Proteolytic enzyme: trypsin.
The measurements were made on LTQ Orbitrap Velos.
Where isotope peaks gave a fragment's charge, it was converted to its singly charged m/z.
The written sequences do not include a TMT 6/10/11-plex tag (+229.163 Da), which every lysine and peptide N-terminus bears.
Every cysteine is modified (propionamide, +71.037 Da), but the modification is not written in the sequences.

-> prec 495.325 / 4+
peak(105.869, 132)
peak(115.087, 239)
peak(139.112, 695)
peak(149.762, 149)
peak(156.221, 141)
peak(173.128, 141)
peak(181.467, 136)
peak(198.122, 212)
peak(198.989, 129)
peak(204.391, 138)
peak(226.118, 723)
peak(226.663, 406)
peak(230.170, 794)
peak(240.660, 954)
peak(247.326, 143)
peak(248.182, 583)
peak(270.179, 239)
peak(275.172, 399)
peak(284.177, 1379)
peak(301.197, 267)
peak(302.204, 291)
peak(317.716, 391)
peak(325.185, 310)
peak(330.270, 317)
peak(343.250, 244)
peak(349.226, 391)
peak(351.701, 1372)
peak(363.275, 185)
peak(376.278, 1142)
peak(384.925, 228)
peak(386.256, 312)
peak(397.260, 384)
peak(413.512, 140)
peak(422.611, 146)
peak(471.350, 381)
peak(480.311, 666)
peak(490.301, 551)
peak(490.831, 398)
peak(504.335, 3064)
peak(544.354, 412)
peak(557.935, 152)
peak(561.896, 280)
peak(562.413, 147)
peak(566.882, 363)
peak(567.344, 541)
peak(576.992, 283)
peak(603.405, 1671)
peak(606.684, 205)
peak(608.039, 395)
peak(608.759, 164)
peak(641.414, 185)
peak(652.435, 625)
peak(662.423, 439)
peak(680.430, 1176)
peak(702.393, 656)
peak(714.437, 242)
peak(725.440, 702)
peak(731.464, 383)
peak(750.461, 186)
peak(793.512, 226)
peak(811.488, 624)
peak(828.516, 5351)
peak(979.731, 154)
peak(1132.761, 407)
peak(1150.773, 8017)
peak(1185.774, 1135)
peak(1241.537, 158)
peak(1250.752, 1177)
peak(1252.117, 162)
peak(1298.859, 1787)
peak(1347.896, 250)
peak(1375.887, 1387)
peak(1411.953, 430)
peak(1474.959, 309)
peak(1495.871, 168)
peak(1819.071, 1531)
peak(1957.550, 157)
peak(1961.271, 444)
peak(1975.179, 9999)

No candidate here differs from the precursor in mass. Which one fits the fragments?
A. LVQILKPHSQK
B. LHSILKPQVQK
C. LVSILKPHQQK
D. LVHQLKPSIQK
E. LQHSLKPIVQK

B, peptide LHSILKPQVQK.

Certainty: near certain, 99%
Annotated peaks: 376.28: y1+ +K, 504.34: y2+ +Q, 603.41: y3+ +V, 302.20: y3++, 731.46: y4+ +Q, 828.52: y5+ +P, 1185.77: y6+ +K, 1298.86: y7+ +L, 1411.95: y8+ +I, 343.25: b1+ +L, 480.31: b2+ +H, 240.66: b2++, 567.34: b3+ +S, 284.18: b3++, 680.43: b4+ +I, 793.51: b5+ +L, 397.26: b5++, 1150.77: b6+ +K, 1375.89: b8+ +PQ, 1474.96: b9+ +V, 714.44: y4-NH3+, 811.49: y5-NH3+, 641.41: y7-NH3++, 275.17: b3-H2O++, 662.42: b4-H2O+, 1132.76: b6-H2O+, 566.88: b6-H2O++, 652.44: a4+, 1347.90: a8+, 198.12: int PQ-CO, 226.12: int PQ, 325.19: int PQV, 471.35: int LK, 230.17: whole tag